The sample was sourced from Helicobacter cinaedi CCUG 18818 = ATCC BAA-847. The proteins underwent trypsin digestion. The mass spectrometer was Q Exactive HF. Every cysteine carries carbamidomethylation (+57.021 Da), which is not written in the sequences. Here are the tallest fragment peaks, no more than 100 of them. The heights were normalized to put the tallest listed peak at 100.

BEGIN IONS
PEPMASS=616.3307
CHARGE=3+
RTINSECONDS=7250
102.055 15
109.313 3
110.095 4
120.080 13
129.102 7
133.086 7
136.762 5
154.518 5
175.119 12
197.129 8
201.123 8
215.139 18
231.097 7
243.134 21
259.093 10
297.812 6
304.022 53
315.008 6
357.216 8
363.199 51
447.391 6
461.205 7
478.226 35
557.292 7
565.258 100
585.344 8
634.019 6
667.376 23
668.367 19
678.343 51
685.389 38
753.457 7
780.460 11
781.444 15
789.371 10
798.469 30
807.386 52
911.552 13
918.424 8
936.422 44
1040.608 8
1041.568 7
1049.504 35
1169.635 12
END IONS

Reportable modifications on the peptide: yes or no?
None to report.

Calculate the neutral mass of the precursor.
1845.970 Da [(m/z − 1.00728) × 3].

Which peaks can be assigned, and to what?
y1 (175.119), y3 (363.199), y4 (478.226), y5 (565.258), y6 (678.343), y7 (807.386), y8 (936.422), y9 (1049.504), b3 (357.216), b6 (685.389), b7 (798.469), b8 (911.552), b9 (1040.608), b10 (1169.635), y4-NH3 (461.205), y7-H2O (789.371), y8-H2O (918.424), b6-H2O (667.376), b6-NH3 (668.367), b7-H2O (780.460), b7-NH3 (781.444), internal-TI-H2O (197.129), internal-LS (201.123), internal-TI (215.139), internal-EE-CO (231.097), internal-LE (243.134), internal-EE (259.093), imm(E) (102.055)

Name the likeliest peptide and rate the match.
KLDLNTILEELSDSTR
Confidence: 99%
Not ruled out: nothing close

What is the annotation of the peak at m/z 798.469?
m/z 798.469 = b7; the first 7 residues (KLDLNTI), charge 1+.

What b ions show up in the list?
b3, b6, b7, b8, b9 and b10.

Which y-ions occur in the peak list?
y1, y3, y4, y5, y6, y7, y8 and y9.